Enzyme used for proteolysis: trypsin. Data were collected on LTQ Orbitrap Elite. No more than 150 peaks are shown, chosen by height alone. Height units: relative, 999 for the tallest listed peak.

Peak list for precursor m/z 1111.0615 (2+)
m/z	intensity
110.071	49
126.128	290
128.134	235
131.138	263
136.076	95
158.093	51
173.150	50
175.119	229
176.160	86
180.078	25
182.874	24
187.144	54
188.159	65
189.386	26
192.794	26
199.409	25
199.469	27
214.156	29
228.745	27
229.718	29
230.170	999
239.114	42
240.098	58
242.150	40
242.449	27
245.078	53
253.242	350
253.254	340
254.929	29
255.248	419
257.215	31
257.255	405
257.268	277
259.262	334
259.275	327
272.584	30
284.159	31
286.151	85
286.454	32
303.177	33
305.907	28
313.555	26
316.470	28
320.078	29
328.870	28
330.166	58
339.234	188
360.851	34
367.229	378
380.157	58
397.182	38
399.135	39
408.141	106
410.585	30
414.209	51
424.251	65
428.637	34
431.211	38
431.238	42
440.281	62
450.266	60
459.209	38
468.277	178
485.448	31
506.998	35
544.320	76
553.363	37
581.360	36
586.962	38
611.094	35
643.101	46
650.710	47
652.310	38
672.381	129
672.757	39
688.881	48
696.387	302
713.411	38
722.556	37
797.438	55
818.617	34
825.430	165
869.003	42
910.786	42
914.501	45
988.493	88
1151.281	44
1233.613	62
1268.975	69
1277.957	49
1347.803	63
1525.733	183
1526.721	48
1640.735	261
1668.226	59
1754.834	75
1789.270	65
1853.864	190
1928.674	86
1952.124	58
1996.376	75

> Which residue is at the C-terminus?
Arginine, symbol R.

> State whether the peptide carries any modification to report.
Reportable modification: yes; a TMT 6/10/11-plex tag on the N-terminus.

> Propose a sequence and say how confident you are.
(tmt)-HTIDEYMTSLEQLQQR
Match confidence: 99%

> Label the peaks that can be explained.
175.12 y1
303.18 y2
431.24 y3
544.32 y4
672.38 y5
914.50 y7
1525.73 y12
367.23 b1
468.28 b2
581.36 b3
696.39 b4
825.43 b5
988.49 b6
158.09 y1-NH3
286.15 y2-NH3
414.21 y3-NH3
450.27 b2-H2O
339.23 a1
440.28 a2
553.36 a3
797.44 a5
330.17 internal TID
408.14 internal DEY
431.21 internal TSLE
459.21 internal TIDE
110.07 immonium H
136.08 immonium Y
230.17 tag ion
126.13 reporter ion
128.13 reporter ion
131.14 reporter ion

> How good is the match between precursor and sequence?
The theoretical m/z is 1111.0597, which gives an error of +1.7 ppm.

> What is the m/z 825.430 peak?
It is b5 at m/z 825.430: the first 5 residues (HTIDE), charge 1+.